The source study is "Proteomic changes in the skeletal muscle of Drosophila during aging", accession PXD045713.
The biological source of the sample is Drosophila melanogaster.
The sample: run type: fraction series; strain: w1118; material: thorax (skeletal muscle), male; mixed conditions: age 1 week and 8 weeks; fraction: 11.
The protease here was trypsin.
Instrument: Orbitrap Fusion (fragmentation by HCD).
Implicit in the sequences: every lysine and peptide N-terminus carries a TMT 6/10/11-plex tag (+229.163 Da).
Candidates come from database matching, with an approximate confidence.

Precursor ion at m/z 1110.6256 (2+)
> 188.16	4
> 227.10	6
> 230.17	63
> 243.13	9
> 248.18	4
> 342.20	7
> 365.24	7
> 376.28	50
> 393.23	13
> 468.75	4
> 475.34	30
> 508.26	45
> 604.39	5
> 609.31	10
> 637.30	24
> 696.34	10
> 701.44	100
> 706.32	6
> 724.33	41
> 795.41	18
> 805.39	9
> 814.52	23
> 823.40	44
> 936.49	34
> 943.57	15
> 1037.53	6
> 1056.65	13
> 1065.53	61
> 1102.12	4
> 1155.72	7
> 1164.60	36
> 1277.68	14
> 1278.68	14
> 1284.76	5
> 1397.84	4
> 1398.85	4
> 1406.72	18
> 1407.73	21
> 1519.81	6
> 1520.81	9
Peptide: YDESVLEVIELPEVK
Certainty: 99%
Other candidates: -
Modified residues: only the fixed ones
Species: Drosophila melanogaster
Precursor neutral mass: 2219.237 Da
Matched peaks: 227.10 internal PE, 230.17 cleaved tag, 243.13 internal LE, 342.20 internal VLE, 365.24 a1, 376.28 y1, 393.23 b1, 475.34 y2, 508.26 b2, 604.39 y3, 609.31 a3, 637.30 b3, 696.34 a4, 701.44 y4, 706.32 b4-H2O, 724.33 b4, 795.41 a5, 805.39 b5-H2O, 814.52 y5, 823.40 b5, 936.49 b6, 943.57 y6, 1037.53 a7, 1056.65 y7, 1065.53 b7, 1155.72 y8, 1164.60 b8, 1277.68 b9, 1278.68 b9 13C, 1284.76 y9, 1397.84 y10, 1398.85 y10 13C, 1406.72 b10, 1407.73 b10 13C, 1519.81 b11, 1520.81 b11 13C